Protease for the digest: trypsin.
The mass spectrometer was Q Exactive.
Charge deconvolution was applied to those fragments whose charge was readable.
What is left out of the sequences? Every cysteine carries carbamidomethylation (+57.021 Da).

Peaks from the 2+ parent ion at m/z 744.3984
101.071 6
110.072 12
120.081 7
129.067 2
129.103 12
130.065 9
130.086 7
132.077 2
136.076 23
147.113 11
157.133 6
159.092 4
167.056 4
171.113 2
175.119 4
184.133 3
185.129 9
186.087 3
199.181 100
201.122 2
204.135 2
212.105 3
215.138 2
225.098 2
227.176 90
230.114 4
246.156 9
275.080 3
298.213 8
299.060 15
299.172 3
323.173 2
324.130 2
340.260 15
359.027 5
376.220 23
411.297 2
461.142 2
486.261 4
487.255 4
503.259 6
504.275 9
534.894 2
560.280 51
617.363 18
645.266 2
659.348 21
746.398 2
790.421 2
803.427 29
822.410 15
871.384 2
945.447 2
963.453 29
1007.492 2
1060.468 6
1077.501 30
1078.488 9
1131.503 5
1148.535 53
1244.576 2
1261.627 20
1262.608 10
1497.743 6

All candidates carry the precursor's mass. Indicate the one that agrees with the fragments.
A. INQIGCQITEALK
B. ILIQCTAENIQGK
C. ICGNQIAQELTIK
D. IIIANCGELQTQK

D fits best. Per candidate, the matched b and y ions number 1 for A, 6 for B, 1 for C and 12 for D.

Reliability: 0.99
Fragment matches:
  147.113 y(1)
  376.220 y(3)
  504.275 y(4)
  617.363 y(5)
  803.427 y(7)
  963.453 y(8)
  1077.501 y(9)
  1148.535 y(10)
  1261.627 y(11)
  227.176 b(2)
  340.260 b(3)
  411.297 b(4)
  129.103 y(1)-H2O
  130.086 y(1)-NH3
  487.255 y(4)-NH3
  945.447 y(8)-H2O
  1060.468 y(9)-NH3
  1131.503 y(10)-NH3
  199.181 a(2)
  157.133 internal IA-CO
  185.129 internal IA
  186.087 internal AN
  212.105 internal QT-H2O
  230.114 internal QT
  275.080 internal NC
  298.213 internal IIA
  299.172 internal IAN
  461.142 internal NCGE
  101.071 immonium Q